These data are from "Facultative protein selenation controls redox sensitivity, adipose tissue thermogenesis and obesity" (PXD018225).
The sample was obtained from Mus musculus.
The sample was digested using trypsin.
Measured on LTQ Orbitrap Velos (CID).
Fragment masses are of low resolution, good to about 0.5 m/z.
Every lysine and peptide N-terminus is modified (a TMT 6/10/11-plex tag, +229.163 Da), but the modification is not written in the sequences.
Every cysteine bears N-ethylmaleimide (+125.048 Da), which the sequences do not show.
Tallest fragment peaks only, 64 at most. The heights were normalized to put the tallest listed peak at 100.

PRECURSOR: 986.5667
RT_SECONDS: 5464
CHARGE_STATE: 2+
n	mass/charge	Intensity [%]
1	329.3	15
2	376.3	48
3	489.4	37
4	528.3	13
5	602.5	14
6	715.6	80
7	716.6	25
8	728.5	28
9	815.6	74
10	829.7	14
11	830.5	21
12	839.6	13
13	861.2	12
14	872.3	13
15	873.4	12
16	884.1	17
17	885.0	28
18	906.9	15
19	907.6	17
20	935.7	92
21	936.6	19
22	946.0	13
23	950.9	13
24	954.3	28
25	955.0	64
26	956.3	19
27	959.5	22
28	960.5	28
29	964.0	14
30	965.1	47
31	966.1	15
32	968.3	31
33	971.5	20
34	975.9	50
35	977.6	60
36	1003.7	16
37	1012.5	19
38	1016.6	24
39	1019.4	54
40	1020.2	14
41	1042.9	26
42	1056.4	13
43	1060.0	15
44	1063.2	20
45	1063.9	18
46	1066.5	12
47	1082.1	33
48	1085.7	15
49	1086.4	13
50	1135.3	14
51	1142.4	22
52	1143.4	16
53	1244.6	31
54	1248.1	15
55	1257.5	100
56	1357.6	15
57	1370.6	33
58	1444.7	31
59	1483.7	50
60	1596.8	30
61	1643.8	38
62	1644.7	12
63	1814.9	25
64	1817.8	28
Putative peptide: VAQSLCGEDLIIK (99%)
Molecular formula: C82[13C]8H152N18[15N]2O26S; Calculated monoisotopic mass: 1971.1116 Da; Error: +3.7 ppm; Explained intensity: 43%; Precursor neutral mass: 1971.119 Da
Fragment assignments: b9+ 1257.5, y4+ 715.6, precursor-H2O++ 977.6, b11+ 1483.7, y1+ 376.3, y12+ 1643.8, y2+ 489.4, b10+ 1370.6, y8+ 1244.6, y10+ 1444.7, b12+ 1596.8, b5+ 728.5, y4+ iso1 716.6, y7+ 1016.6, y6+ 959.5, b8+ 1142.4, y5+ 830.5, b8+ iso1 1143.4, y9+ 1357.6, b1+ 329.3, y3+ 602.5, b3+ 528.3, y12+ iso1 1644.7